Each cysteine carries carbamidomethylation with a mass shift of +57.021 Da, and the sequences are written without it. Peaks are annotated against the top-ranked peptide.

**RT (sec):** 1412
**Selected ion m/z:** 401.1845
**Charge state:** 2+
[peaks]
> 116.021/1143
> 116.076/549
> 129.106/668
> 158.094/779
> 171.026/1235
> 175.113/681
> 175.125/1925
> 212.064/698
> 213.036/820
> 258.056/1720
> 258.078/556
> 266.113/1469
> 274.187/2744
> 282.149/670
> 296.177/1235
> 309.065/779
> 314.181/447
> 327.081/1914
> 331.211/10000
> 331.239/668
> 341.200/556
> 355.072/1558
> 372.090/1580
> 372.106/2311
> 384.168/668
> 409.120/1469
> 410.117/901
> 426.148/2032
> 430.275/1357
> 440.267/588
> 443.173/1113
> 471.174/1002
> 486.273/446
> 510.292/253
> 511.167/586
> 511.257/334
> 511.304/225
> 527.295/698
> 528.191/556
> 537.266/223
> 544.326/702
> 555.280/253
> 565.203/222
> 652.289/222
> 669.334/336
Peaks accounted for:
  274.187 y2
  331.211 y3
  471.174 b4
  528.191 b5
  158.094 y1-NH3
  314.181 y3-NH3
  511.167 b5-NH3
Top candidate: (-17.03)-QTEEGVR 0.60; else something unlisted 0.40
Measured neutral mass: 800.354 Da

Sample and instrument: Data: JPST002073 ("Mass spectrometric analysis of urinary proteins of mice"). Species sampled: Mus musculus. Conditions of this sample: material: urine. Digestion of the proteins employed trypsin. Spectra were acquired on TripleTOF 5600.